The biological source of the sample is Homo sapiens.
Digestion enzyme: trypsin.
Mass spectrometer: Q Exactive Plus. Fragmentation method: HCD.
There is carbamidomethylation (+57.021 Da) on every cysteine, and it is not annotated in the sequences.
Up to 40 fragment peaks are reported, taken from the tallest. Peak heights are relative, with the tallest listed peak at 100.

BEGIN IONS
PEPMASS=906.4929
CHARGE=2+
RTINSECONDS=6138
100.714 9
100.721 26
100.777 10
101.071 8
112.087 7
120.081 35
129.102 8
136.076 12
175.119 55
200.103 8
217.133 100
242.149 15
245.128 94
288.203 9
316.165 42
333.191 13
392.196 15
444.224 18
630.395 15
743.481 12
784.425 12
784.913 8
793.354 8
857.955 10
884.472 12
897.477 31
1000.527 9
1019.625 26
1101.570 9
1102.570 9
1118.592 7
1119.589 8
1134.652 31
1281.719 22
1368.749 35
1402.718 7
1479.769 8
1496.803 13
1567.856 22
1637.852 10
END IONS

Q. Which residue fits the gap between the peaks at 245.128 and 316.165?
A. Observed 71.037, residue mass 71.037, matched to alanine (A).

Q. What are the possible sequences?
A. PFAQSFDIYLTQILR, 99%

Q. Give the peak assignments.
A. a2 at 217.13; b2 at 245.13; y1 at 175.12; b3 at 316.17; y11 at 1368.75; F immonium at 120.08; y9 at 1134.65; prec-H2O(2+) at 897.48; y8 at 1019.63; y13 at 1567.86; y10 at 1281.72; b4 at 444.22; internal QI at 242.15; y5 at 630.40; y12 at 1496.80; y13(2+) at 784.43; y6 at 743.48; Y immonium at 136.08; b14 at 1637.85; y14(2+) at 857.96; y2 at 288.20; internal AQ at 200.10; b7 at 793.35; Q immonium at 101.07; y12-NH3 at 1479.77; R-NH3 immonium at 112.09

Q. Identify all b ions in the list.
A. b2, b3, b4, b7 and b14.

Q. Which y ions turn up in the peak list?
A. y1, y2, y5, y6, y8, y9, y10, y11, y12, y13 and y14.

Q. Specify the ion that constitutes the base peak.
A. m/z 217.133 is identified as a2, representing the first 2 residues (PF), charge 1+, minus CO.

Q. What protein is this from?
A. Nipped-B-like protein (NIPBL, Q6KC79), residues 1765 to 1779.